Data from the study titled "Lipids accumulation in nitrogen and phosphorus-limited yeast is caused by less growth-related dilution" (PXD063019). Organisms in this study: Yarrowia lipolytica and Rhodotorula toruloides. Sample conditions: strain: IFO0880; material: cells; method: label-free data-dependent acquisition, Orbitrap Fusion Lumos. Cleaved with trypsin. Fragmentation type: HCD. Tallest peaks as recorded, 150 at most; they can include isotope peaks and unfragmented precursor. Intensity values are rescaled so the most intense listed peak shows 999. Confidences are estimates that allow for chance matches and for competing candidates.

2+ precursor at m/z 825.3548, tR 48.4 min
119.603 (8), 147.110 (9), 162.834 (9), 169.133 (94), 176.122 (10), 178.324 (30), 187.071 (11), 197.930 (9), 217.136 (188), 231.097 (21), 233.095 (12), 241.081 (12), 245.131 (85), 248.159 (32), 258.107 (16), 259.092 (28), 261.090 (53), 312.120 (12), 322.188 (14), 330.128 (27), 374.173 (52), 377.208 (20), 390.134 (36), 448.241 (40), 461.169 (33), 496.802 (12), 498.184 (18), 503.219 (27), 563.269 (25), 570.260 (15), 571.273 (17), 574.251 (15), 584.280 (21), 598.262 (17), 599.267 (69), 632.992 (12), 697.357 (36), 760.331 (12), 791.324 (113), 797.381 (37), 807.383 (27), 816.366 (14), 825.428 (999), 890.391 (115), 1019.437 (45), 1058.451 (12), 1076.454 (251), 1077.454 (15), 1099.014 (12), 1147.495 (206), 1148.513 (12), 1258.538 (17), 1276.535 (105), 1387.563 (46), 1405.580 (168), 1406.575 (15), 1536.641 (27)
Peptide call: IMEEAGEVC[Nethylmaleimide]DAETK
P(correct): 99%
Theoretical neutral mass: 1648.6960 Da | Cleavages seen: 13 of 13 | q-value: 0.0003 | Precursor neutral mass: 1648.695 Da | Stretches of unproven order: none
Peak identities:
y1 147.110
int. GE 187.071
a2 217.136
int. ET 231.097
int. ME-CO 233.095
int. EE-H2O 241.081
b2 245.131
y2 248.159
int. EAG 258.107
int. EE 259.092
int. ME 261.090
int. EEA-H2O 312.120
int. EEA 330.128
b3 374.173
y3 377.208
int. MEE 390.134
y4 448.241
int. MEEA 461.169
b4 503.219
y5 563.269
b5 574.251
b7 760.331
y6 791.324
y7 890.391
y8 1019.437
y9-H2O 1058.451
y9 1076.454
y9 M+1 1077.454
y10 1147.495
y11-H2O 1258.538
y11 1276.535
y12-H2O 1387.563
y12 1405.580
y12 M+1 1406.575
y13 1536.641